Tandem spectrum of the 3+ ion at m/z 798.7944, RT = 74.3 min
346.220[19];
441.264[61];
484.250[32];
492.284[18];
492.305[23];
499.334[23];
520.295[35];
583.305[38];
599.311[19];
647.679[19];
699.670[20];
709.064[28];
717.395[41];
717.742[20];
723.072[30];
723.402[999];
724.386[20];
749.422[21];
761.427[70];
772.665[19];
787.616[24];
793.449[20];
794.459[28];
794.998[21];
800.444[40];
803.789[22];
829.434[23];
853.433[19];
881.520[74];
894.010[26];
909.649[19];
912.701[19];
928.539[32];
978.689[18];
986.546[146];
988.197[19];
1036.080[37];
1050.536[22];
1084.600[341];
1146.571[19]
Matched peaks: [(441.264, "y8 2+"), (499.334, "y4"), (583.305, "internal-PVGQ[Deamidated]TV"), (723.402, "y20 3+"), (793.449, "y14 2+"), (881.520, "y8"), (986.546, "y18 2+"), (1036.080, "y19 2+"), (1084.600, "y20 2+")]
Best match: LLPVGQ[Deamidated]TVFITIETPDGIPVKR, leaning
Precursor neutral mass: 2393.361 Da

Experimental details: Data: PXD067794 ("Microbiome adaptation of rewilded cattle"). The sample was prepared from Bos taurus. Experimental condition: material: feces; setting: rewilded free-ranging herd, forest and coastal foraging; extract: microbial cell protein, in-gel tryptic digest. Digested with trypsin. Mass spectrometer used: timsTOF Pro.